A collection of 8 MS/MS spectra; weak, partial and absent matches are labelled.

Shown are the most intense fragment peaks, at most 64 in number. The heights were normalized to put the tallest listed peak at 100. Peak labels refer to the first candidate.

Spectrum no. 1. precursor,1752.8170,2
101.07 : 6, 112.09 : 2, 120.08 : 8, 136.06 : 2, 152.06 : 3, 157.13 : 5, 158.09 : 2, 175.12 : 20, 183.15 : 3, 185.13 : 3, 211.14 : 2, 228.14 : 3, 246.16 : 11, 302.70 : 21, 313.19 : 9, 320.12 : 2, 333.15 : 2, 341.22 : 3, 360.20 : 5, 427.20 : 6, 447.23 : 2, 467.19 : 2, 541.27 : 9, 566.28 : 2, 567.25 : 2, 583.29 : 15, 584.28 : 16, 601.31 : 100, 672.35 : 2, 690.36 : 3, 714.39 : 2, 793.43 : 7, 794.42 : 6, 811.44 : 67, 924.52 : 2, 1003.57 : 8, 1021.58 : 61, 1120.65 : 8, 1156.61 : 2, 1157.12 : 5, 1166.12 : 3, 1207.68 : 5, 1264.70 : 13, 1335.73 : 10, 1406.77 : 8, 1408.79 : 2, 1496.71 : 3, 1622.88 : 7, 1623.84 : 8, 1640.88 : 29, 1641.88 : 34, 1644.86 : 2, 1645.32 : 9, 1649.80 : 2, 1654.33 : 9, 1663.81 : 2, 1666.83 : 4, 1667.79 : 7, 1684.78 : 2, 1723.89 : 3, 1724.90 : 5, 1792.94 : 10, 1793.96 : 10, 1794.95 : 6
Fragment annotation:
601.31 y6
811.44 y8
1021.58 y10
1641.88 y17 isotope
1640.88 y17
175.12 y1
584.28 y6-NH3
583.29 y6-H2O
1264.70 y13
246.16 y2
1335.73 y14
313.19 b3
1003.57 y10-H2O
120.08 Imm-F
1120.65 y11
1406.77 y15
793.43 y8-H2O
1622.88 y17-H2O
794.42 y8-NH3
101.07 Imm-Q
427.20 internal-PGSNA
360.20 y3
1207.68 y12
157.13 a2
183.15 internal-PI-CO
1496.71 b14-H3PO4
185.13 b2
158.09 y1-NH3
320.12 internal-GFD
447.23 y4
112.09 Imm-R-NH3
211.14 internal-PI
714.39 y7
467.19 internal-FGFD
924.52 y9
333.15 internal-QFG
First choice: AIQFGFDES[Phospho]PAITHST[Phospho]PHAAGSVPIPIPGSNAR picked at isotope +2
Estimated confidence: tentative
Alternative assignments: AIQFGFDESPAITHS[Phospho]T[Phospho]PHAAGSVPIPIPGSNAR picked at isotope +2 [speculative]; AIQFGFDES[Phospho]PAITHS[Phospho]TPHAAGSVPIPIPGSNAR picked at isotope +2 [speculative]; AIQFGFDESPAIT[Phospho]HST[Phospho]PHAAGSVPIPIPGSNAR picked at isotope +2 [speculative]
Protein match: MIF4G domain-containing protein (NCU07868, U9WGE0)
Organism: Neurospora crassa
Measured neutral mass: 3503.619 Da (M+2 peak)

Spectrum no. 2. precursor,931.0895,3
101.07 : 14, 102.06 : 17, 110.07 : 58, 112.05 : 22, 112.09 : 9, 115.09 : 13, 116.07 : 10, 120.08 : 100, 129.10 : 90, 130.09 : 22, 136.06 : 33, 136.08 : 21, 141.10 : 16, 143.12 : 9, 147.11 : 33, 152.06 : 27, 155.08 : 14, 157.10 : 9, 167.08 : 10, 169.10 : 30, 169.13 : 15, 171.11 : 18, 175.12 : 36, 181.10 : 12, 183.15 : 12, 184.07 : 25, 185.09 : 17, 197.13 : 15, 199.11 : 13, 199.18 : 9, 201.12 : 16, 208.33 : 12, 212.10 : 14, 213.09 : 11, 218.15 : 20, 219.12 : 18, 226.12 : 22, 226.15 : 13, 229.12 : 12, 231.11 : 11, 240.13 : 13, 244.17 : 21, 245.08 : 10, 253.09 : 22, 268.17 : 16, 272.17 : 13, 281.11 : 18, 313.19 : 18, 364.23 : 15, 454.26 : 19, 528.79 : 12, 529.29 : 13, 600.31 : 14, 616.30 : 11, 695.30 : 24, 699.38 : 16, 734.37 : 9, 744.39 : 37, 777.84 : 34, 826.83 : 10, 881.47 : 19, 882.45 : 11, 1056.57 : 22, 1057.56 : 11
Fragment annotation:
129.10 y1-H2O
110.07 Imm-H
744.39 y7
147.11 y1
130.09 y1-NH3
1056.57 y10
218.15 y2
102.06 Imm-E
201.12 y2-NH3
364.23 b3
101.07 Imm-Q
240.13 b4++
529.29 y10++ isotope
528.79 y10++
199.18 a2
First choice: ILHDTADQELT[Phospho]DDGEPSKPNTDVAK picked at isotope +2
Estimated confidence: tentative
Alternative assignments: ILHDT[Phospho]ADQELTDDGEPSKPNTDVAK picked at isotope +2 [speculative]
Protein match: tRNA pseudouridine synthase 1 (NCU07528, U9W3P8)
Organism: Neurospora crassa
Measured neutral mass: 2790.247 Da (M+2 peak)

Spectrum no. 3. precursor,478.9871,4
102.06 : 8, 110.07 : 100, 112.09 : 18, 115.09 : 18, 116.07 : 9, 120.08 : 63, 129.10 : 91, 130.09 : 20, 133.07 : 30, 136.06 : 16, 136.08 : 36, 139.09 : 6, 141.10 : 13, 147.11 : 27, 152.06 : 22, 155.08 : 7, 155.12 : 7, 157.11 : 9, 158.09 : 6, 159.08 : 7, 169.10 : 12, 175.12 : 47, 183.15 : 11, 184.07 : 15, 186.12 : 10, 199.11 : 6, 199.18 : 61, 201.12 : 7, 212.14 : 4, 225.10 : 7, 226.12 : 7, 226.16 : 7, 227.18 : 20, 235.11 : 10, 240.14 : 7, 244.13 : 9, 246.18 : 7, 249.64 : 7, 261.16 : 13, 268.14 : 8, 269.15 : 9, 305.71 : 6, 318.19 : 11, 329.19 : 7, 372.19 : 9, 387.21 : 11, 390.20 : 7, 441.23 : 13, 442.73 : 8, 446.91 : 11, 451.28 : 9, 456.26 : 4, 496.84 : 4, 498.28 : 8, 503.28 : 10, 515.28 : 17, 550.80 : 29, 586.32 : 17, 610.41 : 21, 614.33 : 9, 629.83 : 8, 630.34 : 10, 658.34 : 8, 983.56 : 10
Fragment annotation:
175.12 y1
550.80 y11++
112.09 Imm-R-NH3
586.32 y12++
515.28 y10++
630.34 y13++ isotope
614.33 y6
157.11 y1-H2O
658.34 y14++
498.28 b5-H3PO4
629.83 y13++
249.64 b5-H3PO4++
329.19 y3
158.09 y1-NH3
First choice: RSGS[Phospho]KGSAAATSRPTSPGR picked at isotope +2
Estimated confidence: tentative
Alternative assignments: RS[Phospho]GSKGSAAATSRPTSPGR picked at isotope +2 [speculative]
Protein match: Glycogenin (gnn, V5ILS6)
Organism: Neurospora crassa
Measured neutral mass: 1911.919 Da (M+2 peak)

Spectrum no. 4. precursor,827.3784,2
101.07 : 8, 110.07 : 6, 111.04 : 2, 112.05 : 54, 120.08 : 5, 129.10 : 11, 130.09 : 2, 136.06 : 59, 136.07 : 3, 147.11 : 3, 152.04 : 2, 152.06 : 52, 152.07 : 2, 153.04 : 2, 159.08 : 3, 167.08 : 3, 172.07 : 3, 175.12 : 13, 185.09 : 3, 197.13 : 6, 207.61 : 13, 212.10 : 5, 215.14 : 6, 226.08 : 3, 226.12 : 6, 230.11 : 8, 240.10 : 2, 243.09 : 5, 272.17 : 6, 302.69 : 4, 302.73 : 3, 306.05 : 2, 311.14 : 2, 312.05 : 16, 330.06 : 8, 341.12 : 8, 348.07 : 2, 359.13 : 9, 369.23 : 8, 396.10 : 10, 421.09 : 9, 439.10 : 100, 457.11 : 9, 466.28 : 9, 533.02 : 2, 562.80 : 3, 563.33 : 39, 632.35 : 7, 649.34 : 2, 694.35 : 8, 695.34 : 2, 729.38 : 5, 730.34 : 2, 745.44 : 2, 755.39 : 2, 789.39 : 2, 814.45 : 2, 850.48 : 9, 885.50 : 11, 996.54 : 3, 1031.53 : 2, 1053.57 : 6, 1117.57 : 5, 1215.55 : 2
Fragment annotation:
563.33 y5
175.12 y1
466.28 y4
101.07 Imm-Q
369.23 y3
632.35 y6-H3PO4
272.17 y2
215.14 b2
197.13 b2-H2O
730.34 y6
745.44 y7-H3PO4
First choice: ITT[Phospho]QQASIS[Phospho]PPPPR picked at isotope +1
Estimated confidence: fair
Alternative assignments: ITTQQAS[Phospho]IS[Phospho]PPPPR picked at isotope +1 [speculative]; IT[Phospho]TQQASIS[Phospho]PPPPR picked at isotope +1 [speculative]
Protein match: Uncharacterized protein (NCU02101, Q7SDN2)
Organism: Neurospora crassa
Measured neutral mass: 1652.742 Da (M+1 peak)

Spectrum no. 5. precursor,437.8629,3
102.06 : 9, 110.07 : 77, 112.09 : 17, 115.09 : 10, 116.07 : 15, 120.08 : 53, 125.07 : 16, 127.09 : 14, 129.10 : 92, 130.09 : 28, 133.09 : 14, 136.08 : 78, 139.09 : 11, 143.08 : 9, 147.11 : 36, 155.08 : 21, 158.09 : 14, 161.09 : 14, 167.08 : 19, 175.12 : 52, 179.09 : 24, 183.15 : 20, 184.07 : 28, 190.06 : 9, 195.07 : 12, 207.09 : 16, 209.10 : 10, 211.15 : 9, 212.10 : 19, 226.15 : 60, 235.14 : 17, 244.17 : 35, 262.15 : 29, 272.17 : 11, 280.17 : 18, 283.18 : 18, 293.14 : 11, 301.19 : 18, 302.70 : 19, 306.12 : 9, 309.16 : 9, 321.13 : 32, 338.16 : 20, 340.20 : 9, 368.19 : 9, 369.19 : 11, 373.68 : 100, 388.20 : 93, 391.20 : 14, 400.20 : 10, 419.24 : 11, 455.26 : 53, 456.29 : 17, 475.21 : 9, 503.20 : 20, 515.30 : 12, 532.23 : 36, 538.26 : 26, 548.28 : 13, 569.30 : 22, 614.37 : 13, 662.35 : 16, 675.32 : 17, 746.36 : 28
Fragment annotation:
373.68 y6++
110.07 Imm-H
120.08 Imm-F
175.12 y1
262.15 y2
746.36 y6
538.26 y4
338.16 y5++
675.32 y5
112.09 Imm-R-NH3
391.20 y3
158.09 y1-NH3
161.09 a2
102.06 Imm-E
First choice: TSS[Phospho]PLAHFESR
Estimated confidence: tentative
Alternative assignments: TS[Phospho]SPLAHFESR [speculative]; T[Phospho]SSPLAHFESR [speculative]
Protein match: COPII coat assembly protein sec16 (sec16, Q9HEC9)
Organism: Neurospora crassa
Measured neutral mass: 1310.567 Da

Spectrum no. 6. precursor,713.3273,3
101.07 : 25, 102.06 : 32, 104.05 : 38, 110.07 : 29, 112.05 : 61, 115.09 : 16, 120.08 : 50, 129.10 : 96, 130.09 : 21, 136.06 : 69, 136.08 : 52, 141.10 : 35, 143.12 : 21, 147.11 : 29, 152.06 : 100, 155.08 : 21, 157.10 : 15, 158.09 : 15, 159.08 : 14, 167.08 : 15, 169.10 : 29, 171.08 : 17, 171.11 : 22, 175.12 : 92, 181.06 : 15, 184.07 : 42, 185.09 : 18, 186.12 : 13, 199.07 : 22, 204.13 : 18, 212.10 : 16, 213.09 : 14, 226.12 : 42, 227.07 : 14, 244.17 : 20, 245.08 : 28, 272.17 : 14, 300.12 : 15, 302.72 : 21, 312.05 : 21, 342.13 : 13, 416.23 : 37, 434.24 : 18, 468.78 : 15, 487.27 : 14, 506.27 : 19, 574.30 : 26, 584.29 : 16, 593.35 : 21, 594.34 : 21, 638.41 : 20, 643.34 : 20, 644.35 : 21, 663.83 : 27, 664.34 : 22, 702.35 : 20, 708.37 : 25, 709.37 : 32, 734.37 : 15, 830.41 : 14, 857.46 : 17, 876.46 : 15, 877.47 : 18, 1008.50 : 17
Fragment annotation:
175.12 y1
416.23 y4
110.07 Imm-H
574.30 y6
101.07 Imm-Q
702.35 y7
158.09 y1-NH3
487.27 y5
830.41 y8
First choice: RAS[Phospho]HLGGSSSTGQQQSAPGSR picked at isotope +2
Estimated confidence: tentative
Alternative assignments: RASHLGGSSS[Phospho]TGQQQSAPGSR picked at isotope +2 [speculative]; RASHLGGS[Phospho]SSTGQQQSAPGSR picked at isotope +2 [speculative]; RASHLGGSS[Phospho]STGQQQSAPGSR picked at isotope +2 [speculative]
Measured neutral mass: 2136.960 Da (M+2 peak)

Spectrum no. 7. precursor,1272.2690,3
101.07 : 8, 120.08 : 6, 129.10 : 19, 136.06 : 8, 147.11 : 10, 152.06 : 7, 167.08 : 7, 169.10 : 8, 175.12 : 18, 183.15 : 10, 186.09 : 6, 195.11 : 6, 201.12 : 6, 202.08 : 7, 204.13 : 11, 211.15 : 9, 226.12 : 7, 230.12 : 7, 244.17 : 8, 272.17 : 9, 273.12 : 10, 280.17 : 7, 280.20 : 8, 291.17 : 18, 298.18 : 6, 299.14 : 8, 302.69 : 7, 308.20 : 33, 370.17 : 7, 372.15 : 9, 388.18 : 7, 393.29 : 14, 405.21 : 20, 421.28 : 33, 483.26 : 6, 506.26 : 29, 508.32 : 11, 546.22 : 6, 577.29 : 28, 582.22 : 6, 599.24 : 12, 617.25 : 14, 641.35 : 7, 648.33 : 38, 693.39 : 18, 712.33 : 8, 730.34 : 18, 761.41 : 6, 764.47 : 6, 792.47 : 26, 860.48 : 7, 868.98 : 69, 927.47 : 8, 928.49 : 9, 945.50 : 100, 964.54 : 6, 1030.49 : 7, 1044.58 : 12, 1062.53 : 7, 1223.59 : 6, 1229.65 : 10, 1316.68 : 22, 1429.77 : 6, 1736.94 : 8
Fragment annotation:
945.50 y10
868.98 y18++
648.33 y7
421.28 internal-PPLI
308.20 internal-PPL
506.26 y5
577.29 y6
1316.68 y14
405.21 y4
129.10 y1-H2O
291.17 y3
730.34 b8-H3PO4
617.25 b7-H3PO4
1044.58 y11
204.13 y2
508.32 internal-PPLIS
147.11 y1
1229.65 y13
273.12 internal-SQG
183.15 internal-PL-CO
211.15 internal-PL
372.15 b4-H2O
101.07 Imm-Q
299.14 internal-SNP
388.18 y4-NH3
202.08 b2
230.12 internal-TQ
1030.49 b11-H3PO4
280.17 internal-PSI-H2O
186.09 internal-QG
761.41 y8
195.11 internal-PP
1429.77 y15
201.12 internal-IS
298.18 internal-PSI
First choice: SNSTSS[Phospho]AITQASTSQGGVMSNPPLISGQVPSIAATNSGK picked at isotope +2
Estimated confidence: speculative
Alternative assignments: SNSTS[Phospho]SAITQASTSQGGVMSNPPLISGQVPSIAATNSGK picked at isotope +2 [speculative]; SNS[Phospho]TSSAITQASTSQGGVMSNPPLISGQVPSIAATNSGK picked at isotope +2 [speculative]; SNST[Phospho]SSAITQASTSQGGVMSNPPLISGQVPSIAATNSGK picked at isotope +2 [speculative]
Measured neutral mass: 3813.785 Da (M+2 peak)

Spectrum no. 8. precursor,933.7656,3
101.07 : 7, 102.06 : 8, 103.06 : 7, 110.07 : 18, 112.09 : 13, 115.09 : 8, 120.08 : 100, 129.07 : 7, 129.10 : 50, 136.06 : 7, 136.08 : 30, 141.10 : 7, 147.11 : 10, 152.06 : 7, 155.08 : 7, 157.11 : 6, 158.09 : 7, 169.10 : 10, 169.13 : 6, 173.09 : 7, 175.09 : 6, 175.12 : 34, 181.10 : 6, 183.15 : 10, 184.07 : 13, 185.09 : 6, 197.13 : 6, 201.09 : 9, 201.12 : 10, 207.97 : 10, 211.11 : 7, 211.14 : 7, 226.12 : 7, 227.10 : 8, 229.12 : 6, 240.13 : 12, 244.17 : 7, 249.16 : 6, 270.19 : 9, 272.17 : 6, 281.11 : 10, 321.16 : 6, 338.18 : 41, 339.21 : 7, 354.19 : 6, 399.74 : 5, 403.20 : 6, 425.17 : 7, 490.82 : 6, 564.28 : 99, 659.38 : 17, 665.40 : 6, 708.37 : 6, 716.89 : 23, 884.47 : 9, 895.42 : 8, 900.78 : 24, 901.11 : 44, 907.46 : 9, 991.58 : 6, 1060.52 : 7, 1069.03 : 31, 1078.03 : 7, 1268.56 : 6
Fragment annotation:
120.08 Imm-F
564.28 y4
901.11 precursor-H3PO4+++ isotope
338.18 y2
175.12 y1
1069.03 b19-H3PO4++
136.08 Imm-Y
900.78 precursor-H3PO4+++
716.89 b13-H3PO4++
659.38 b12-H3PO4++
112.09 Imm-R-NH3
201.12 internal-DI-CO
183.15 internal-PL-CO
270.19 b2
102.06 Imm-E
227.10 internal-PE
211.14 internal-PL
158.09 y1-NH3
425.17 internal-PPDD
339.21 b3-H3PO4
708.37 b12++
229.12 internal-DI
157.11 y1-H2O
321.16 y2-NH3
1268.56 y10
399.74 b7-H3PO4++
First choice: RLS[Phospho]VGFRPLPPDDIMESEDPEYR picked at isotope +1
Estimated confidence: good
Alternative assignments: none found
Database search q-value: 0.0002
Protein match: Uncharacterized protein (NCU06737, Q1K8U6)
Organism: Neurospora crassa
Measured neutral mass: 2798.275 Da (M+1 peak)
Order not shown by the fragments: R1-L2, S3-D12, I14-D19, P20-E21

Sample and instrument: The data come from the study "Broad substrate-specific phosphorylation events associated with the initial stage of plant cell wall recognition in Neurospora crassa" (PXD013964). Organism: Neurospora crassa. The digesting enzyme was trypsin. Tandem mass spectra were obtained on Q Exactive.